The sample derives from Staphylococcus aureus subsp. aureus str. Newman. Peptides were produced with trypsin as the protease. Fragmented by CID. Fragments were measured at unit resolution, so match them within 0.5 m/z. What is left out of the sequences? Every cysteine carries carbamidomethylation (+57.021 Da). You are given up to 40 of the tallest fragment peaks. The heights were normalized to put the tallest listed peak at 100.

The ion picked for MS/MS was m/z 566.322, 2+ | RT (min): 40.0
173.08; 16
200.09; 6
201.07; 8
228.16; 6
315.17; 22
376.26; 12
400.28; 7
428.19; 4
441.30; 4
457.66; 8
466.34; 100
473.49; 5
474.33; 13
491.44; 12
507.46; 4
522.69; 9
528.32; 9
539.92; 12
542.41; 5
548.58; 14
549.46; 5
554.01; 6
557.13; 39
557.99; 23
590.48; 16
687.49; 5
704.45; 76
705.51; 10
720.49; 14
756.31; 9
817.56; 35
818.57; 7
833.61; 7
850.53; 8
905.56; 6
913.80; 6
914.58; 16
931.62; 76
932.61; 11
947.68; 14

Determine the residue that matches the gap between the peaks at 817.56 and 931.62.
Observed difference: 114.06. Matching residue: asparagine (N). Residue mass: 114.04.

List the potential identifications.
SININVDTKK
Match probability: 0.99

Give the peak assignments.
376.26 is y3, 491.44 is y4, 590.48 is y5, 704.45 is y6, 817.56 is y7, 931.62 is y8, 466.34 is y8++, 201.07 is b2, 315.17 is b3, 428.19 is b4, 542.41 is b5, 756.31 is b7, 474.33 is y4-NH3, 687.49 is y6-NH3, 914.58 is y8-NH3, 173.08 is a2, 400.28 is a4, 557.13 is precursor-H2O++, 705.51 is y6 isotope, 818.57 is y7 isotope, 932.61 is y8 isotope

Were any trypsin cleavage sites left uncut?
The enzyme failed to cut after K9, giving a count of 1.

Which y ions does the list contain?
y3, y4, y5, y6, y7 and y8.

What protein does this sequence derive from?
65 kDa membrane protein (NWMN_1872, A6QIG2), residues 250 to 259.

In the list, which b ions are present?
b2, b3, b4, b5 and b7.